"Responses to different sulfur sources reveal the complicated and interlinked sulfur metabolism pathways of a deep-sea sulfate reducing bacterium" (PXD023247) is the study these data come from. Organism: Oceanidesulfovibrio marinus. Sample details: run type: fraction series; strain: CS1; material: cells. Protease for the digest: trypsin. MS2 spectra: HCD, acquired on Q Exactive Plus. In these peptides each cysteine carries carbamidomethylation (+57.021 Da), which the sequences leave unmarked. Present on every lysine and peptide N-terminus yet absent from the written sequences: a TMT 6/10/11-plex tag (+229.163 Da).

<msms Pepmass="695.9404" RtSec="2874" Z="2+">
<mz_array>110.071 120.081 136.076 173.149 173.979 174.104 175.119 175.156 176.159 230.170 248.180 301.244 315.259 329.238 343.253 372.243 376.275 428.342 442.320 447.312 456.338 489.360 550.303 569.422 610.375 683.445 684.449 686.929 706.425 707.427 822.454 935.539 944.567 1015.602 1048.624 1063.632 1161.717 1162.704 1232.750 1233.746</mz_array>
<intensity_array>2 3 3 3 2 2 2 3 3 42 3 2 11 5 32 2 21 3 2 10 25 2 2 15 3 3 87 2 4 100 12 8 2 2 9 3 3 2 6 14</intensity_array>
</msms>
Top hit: LLLDPYAK, confident
Mods: only the fixed ones; Precursor mass error: +1.8 ppm; Explained intensity: 84%; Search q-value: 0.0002; Protein: Glycogen debranching enzyme GlgX (glgX, A0A6P1ZEC9); Protein positions: 90-97; Observed mass: 1389.866 Da
Ion assignments:
136.08 Y immonium
230.17 tag ion
315.26 a1
343.25 b1
376.28 y1
428.34 a2
447.31 y2
456.34 b2
569.42 b3
610.38 y3
684.45 b4
686.93 parent-H2O^2
707.43 y4
822.45 y5
935.54 y6
944.57 b6
1015.60 b7
1048.62 y7